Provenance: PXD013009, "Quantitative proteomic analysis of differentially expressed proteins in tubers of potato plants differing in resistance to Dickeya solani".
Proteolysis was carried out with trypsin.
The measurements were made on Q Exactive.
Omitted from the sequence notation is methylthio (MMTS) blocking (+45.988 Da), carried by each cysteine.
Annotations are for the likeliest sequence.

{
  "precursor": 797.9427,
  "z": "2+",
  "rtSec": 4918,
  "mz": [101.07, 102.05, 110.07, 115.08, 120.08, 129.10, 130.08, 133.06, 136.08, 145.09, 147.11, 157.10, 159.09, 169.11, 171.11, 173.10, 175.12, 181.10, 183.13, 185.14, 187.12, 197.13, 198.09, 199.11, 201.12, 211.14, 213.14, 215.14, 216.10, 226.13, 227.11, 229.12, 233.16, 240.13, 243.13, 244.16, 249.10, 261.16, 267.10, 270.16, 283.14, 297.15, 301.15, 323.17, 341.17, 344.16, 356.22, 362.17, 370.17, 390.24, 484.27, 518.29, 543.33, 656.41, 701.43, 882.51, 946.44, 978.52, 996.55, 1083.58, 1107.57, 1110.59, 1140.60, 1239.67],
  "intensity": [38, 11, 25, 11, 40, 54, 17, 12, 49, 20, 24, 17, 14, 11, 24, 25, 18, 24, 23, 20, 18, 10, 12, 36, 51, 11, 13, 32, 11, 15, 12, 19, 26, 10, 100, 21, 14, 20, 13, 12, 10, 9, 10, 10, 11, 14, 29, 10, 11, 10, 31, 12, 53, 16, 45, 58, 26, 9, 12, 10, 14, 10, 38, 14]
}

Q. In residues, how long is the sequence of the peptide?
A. The peptide is 15 residues long.

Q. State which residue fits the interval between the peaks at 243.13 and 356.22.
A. They sit 113.09 apart, and that matches leucine or isoleucine (L/I) (residue mass 113.08).

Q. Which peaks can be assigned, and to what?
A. 175.12 y1 +R, 543.33 y5, 656.41 y6 +I, 882.51 y8 +PE, 996.55 y9 +N, 1083.58 y10 +S, 1140.60 y11 +G, 1239.67 y12 +V, 243.13 b2 +IE, 356.22 b3 +I, 215.14 a2, 102.05 immonium E

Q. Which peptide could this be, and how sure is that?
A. IEIVGSNPEIPLSAR
Estimated probability: 99%

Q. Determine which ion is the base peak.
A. m/z 243.13 is identified as b2, representing the first 2 residues (IE), charge 1+.

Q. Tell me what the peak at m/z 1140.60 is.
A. The ion at m/z 1140.60 is y11, corresponding to the last 11 residues (GSNPEIPLSAR), charge 1+.